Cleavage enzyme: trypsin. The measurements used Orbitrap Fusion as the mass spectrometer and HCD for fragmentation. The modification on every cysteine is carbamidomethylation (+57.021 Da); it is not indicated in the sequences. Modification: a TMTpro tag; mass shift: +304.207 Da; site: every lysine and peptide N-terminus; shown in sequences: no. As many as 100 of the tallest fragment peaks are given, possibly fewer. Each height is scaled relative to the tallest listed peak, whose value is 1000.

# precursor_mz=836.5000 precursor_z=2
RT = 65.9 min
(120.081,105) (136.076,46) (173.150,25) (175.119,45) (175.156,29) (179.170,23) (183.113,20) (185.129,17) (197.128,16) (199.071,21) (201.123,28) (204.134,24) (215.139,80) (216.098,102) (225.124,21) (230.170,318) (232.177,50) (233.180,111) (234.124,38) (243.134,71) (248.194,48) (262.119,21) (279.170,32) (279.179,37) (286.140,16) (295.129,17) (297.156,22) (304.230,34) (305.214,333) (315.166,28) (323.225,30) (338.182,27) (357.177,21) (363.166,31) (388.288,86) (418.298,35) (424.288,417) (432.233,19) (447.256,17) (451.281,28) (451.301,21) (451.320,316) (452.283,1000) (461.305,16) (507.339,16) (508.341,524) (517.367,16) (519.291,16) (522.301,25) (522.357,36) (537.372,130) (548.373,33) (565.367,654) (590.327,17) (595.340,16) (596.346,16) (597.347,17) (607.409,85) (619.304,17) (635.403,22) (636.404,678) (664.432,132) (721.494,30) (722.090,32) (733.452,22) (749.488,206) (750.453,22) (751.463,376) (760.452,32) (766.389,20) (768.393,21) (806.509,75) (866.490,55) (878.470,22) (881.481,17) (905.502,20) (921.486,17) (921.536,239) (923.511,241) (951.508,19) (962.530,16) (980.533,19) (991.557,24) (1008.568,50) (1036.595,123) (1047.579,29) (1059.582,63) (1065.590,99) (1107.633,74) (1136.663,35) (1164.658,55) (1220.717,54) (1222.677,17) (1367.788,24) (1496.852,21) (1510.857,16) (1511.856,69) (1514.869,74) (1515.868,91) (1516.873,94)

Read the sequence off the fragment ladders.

Charge 2+ and m/z 836.5000 put the neutral mass of the precursor at 1670.985 Da.

Starting from water plus a proton (19.018), the y series reads from the C-terminus:
y1 451.320: +432.302 = K(+304.21)
y2 508.341: +57.021 = G
y3 607.409: +99.068 = V
y4 664.432: +57.023 = G
y5 751.463: +87.031 = S
y6 866.490: +115.027 = D
y7 923.511: +57.021 = G
y8 1036.595: +113.084 = L/I
y9 1107.633: +71.038 = A
y10 1220.717: +113.084 = L/I
What is left from the last y ion to MH+: 451.28 = F with the terminal +304.21

b ladder as read from the N-terminus, with a proton (1.007) as the base:
b1 452.283: +451.276 = F with the terminal +304.21
b2 565.367: +113.084 = L/I
b3 636.404: +71.037 = A
b4 749.488: +113.084 = L/I
b5 806.509: +57.021 = G
b6 921.536: +115.027 = D
b7 1008.568: +87.032 = S
b8 1065.590: +57.022 = G
b9 1164.658: +99.068 = V
MH+ - H2O - last b ion: 489.32 = a gap, perhaps G + K(+304.21)

The matched peptide reads FLALGDSGVGK and has a calculated mass of 1670.985 Da. Caveat: nothing in these steps tells L from I.

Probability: 99%
Identified fragments: 452.28: b1, 636.40: b3, 565.37: b2, 508.34: y2, 424.29: a1, 751.46: y5, 305.21: tag ion, 451.32: y1, 923.51: y7, 921.54: b6, 749.49: b4, 664.43: y4, 537.37: a2, 1036.60: y8, 120.08: imm(F), 1065.59: b8, 607.41: y3, 806.51: b5, 1107.63: y9, 866.49: y6, 1164.66: b9, 1220.72: y10, 1008.57: b7, 1136.66: a9, 721.49: a4, 1047.58: b8-H2O, 733.45: y5-H2O, 357.18: internal ALGD, 905.50: y7-H2O, 185.13: internal LA, 286.14: internal LGD